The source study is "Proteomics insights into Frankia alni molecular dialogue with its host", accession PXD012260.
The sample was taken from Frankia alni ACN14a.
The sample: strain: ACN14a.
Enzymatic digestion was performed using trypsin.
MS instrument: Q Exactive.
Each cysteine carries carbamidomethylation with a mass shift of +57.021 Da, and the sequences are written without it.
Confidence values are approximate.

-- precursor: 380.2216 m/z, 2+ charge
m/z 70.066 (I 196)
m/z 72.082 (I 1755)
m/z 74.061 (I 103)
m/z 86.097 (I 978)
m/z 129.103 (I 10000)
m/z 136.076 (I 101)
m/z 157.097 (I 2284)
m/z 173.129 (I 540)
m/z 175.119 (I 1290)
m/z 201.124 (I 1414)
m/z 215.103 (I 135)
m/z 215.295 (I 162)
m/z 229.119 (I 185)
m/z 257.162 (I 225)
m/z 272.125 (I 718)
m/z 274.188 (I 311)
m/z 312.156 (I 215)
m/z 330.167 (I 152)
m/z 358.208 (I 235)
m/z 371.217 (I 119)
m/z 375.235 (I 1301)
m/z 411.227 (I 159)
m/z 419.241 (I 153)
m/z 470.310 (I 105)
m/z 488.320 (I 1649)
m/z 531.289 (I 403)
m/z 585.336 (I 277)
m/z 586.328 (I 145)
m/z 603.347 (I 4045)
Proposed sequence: GVDLTVR
Probability: 99%
Alternatives: -
Precursor error: -0.0 ppm; Backbone bonds with an ion: 5 of 6; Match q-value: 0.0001; Protein: Transport protein associated with Fe-S cluster assembly ATP-binding component (sufC, Q0RH32); Protein positions: 22-28; Observed mass: 758.429 Da; Residues whose order the peaks leave open: G1-V2
Labelled peaks: imm. V = 72.082, imm. T = 74.061, imm. L/I = 86.097, a2 = 129.103, b2 = 157.097, internal TV-CO = 173.129, y1 = 175.119, internal TV = 201.124, internal VD = 215.103, internal DL = 229.119, y2-NH3 = 257.162, b3 = 272.125, y2 = 274.188, internal DLT-H2O = 312.156, internal DLT = 330.167, y3-NH3 = 358.208, precursor-H2O 2+ = 371.217, y3 = 375.235, y4-H2O = 470.310, y4 = 488.320, y5 = 603.347